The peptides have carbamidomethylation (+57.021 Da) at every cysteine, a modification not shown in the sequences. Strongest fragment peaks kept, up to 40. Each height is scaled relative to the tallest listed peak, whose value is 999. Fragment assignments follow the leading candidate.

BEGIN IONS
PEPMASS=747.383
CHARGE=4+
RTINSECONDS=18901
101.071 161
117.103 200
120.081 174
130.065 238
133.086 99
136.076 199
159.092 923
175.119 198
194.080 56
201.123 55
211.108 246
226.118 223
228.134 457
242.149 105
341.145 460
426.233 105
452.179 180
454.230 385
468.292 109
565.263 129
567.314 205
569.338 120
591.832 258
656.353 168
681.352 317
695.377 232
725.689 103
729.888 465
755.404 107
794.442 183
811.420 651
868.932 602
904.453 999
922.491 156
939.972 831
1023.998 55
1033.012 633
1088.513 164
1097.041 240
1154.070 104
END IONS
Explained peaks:
- immonium Q, 101.071
- immonium F, 120.081
- immonium Y, 136.076
- immonium W, 159.092
- y1, 175.119
- internal LS, 201.123
- b2-17, 211.108
- internal QP, 226.118
- b2, 228.134
- internal IQ, 242.149
- internal PQD, 341.145
- internal PQDL, 454.230
- y4, 468.292
- internal PQDLI, 567.314
- y5, 569.338
- y11^2, 591.832
- y12^2, 656.353
- b6, 681.352
- y13^2, 729.888
- y7, 755.404
- b7, 794.442
- y14^2, 811.420
- y15^2, 868.932
- y16^2, 904.453
- b8, 922.491
- y17^2, 939.972
- y18-18^2, 1023.998
- y18^2, 1033.012
- y19-17^2, 1088.513
- y19^2, 1097.041
Proposed sequence: VQPQDLIQWAADYFEALSRGETPPVR
Conf.: 99%
Formula: C135H204N36O41 | Share of listed intensity explained: 87% | Backbone bonds with an ion: 15 of 25 | From protein: Ropporin-1A (ROPN1, Q9HAT0) | Organism: Homo sapiens | Stretches of unproven order: V1-Q2, P3-L6, A16-R19, G20-E21, P23-V25

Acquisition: The sample derives from Homo sapiens. The proteins were cleaved with trypsin. MS/MS fragmentation: HCD.